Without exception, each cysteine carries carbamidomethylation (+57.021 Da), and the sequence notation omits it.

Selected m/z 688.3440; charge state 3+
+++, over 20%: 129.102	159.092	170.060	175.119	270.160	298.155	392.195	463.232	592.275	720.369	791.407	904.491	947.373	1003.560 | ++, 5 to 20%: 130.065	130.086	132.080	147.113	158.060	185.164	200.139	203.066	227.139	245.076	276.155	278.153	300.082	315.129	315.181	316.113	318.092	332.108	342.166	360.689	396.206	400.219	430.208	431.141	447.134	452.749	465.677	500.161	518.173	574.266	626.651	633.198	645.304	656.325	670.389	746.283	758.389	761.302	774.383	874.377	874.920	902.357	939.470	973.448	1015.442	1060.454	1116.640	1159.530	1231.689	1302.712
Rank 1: WKDSDEADLVLAKEANMK (secure)
Formula: C89H143N23O31S
Calculated mass: 2062.0041 Da
Error: +2.9 ppm
Protein: Chromobox protein homolog 3 (CBX3, Q13185)
Organism: Homo sapiens
Observed mass: 2062.010 Da
Order not shown by the fragments: W1-K2, S4-E6, A7-D8
Peak assignments: {"129.102": "y1-H2O", "130.086": "y1-NH3", "147.113": "y1", "159.092": "Imm-W", "200.139": "internal AK", "203.066": "internal DS", "245.076": "internal DE", "278.153": "y2", "298.155": "b2-NH3", "300.082": "internal DSD-H2O", "315.129": "internal EAN", "315.181": "b2", "316.113": "internal DEA", "318.092": "internal DSD", "332.108": "internal SDE", "360.689": "y6 2+", "392.195": "y3", "396.206": "y7 2+", "400.219": "internal AKEA", "430.208": "b3", "431.141": "internal DEAD", "447.134": "internal DSDE", "452.749": "y8 2+", "463.232": "y4", "465.677": "b8-NH3 2+", "574.266": "y5-H2O", "592.275": "y5", "720.369": "y6", "761.302": "b6", "774.383": "y7-NH3", "791.407": "y7", "874.920": "y16 2+", "904.491": "y8", "947.373": "b8", "1003.560": "y9", "1060.454": "b9", "1116.640": "y10", "1159.530": "b10", "1302.712": "y12"}

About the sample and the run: The sample comes from Homo sapiens. Proteins were cut into peptides with trypsin. For these spectra the fragmentation method was HCD.